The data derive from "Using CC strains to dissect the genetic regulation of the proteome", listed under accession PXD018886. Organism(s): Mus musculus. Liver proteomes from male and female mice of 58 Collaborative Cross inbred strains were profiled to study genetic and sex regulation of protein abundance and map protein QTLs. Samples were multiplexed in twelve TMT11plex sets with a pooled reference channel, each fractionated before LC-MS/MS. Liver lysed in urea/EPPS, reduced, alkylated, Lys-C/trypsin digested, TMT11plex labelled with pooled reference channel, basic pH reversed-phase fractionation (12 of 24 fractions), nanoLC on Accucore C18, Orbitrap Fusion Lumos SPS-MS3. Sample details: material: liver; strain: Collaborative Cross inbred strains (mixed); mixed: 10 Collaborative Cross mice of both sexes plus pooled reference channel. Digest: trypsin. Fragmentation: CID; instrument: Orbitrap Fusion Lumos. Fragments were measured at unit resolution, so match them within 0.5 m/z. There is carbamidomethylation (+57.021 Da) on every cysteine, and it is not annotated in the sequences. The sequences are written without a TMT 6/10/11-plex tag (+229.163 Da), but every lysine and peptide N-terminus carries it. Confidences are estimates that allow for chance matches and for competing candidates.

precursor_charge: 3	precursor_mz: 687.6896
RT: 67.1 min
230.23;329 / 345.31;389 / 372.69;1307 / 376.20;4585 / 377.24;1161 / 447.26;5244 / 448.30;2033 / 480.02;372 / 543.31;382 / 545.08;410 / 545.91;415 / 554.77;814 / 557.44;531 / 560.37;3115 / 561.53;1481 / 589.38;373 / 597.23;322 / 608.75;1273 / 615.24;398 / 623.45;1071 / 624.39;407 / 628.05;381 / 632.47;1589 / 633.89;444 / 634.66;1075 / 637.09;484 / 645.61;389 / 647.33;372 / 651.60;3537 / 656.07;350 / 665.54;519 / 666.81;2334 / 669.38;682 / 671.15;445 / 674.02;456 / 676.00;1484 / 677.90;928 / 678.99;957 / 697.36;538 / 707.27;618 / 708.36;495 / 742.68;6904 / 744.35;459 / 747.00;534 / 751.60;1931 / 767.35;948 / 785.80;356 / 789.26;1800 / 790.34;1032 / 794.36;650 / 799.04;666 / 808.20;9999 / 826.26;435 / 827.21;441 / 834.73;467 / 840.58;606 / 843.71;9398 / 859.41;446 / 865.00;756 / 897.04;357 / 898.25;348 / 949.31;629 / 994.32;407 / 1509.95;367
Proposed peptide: DPTFVCTGCSFLAK
Probability: 0.99
Elemental formula: C86[13C]8H147N19[15N]2O26S2 | Theoretical neutral mass: 2060.0477 Da | Share of listed intensity explained: 63% | Species: Mus musculus | Order not shown by the fragments: D1-V5, T7-C9
Marked peaks: 808.20 -> b12++, 843.71 -> b13++, 742.68 -> b11-H2O++, 447.26 -> y2, 376.20 -> y1, 560.37 -> y3, 448.30 -> y2 M+1, 751.60 -> b11++ or y11-NH3++, 789.26 -> b5, 561.53 -> y3 M+1, 377.24 -> y1 M+1, 634.66 -> b9++, 790.34 -> b5 M+1, 799.04 -> b12-H2O++, 794.36 -> y5, 949.31 -> b6, 707.27 -> y4, 637.09 -> y9++